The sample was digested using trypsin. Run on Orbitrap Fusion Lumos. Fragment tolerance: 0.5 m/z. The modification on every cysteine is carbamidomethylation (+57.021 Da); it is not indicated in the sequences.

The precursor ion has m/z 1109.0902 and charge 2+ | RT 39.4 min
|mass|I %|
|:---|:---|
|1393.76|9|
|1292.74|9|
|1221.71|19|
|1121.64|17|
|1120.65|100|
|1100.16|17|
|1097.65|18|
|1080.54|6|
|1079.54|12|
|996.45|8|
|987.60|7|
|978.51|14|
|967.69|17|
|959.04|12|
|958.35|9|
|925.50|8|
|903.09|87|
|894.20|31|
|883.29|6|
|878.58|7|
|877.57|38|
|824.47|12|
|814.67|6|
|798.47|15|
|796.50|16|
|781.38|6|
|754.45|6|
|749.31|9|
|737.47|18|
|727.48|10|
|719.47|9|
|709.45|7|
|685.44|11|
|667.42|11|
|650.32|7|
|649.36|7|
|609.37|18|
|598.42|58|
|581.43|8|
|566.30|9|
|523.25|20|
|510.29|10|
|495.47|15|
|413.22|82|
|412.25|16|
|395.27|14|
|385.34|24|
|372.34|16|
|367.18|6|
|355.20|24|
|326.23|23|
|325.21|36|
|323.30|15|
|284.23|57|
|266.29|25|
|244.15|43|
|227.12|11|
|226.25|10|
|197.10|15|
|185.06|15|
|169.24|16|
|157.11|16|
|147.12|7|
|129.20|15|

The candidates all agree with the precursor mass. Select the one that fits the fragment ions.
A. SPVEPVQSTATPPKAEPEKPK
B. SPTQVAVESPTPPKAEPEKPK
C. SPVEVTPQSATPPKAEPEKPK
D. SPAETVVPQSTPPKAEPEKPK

Best fit: A
Match counts for b and y ions: 23 for A, 12 for B, 19 for C and 14 for D.

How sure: 0.99
Identified fragments:
* 129.20 = y1-H2O
* 147.12 = y1
* 157.11 = a2
* 185.06 = b2
* 226.25 = y2-H2O
* 227.12 = y2-NH3
* 244.15 = y2
* 266.29 = b3-H2O
* 284.23 = b3
* 355.20 = y3-NH3
* 372.34 = y3
* 385.34 = a4
* 395.27 = b4-H2O
* 413.22 = b4
* 510.29 = b5
* 581.43 = a6 or y5-NH3
* 598.42 = y5
* 609.37 = b6
* 719.47 = b7-H2O
* 727.48 = y6
* 737.47 = b7
* 781.38 = y7-NH3
* 796.50 = a8
* 798.47 = y7
* 824.47 = b8
* 894.20 = y17-H2O^2
* 903.09 = y17^2
* 925.50 = b9
* 967.69 = y18^2
* 978.51 = b10-H2O
* 987.60 = b19^2
* 996.45 = b10
* 1079.54 = b11-H2O
* 1097.65 = b11
* 1100.16 = precursor-H2O^2
* 1120.65 = y10
* 1121.64 = y10+i
* 1221.71 = y11
* 1292.74 = y12
* 1393.76 = y13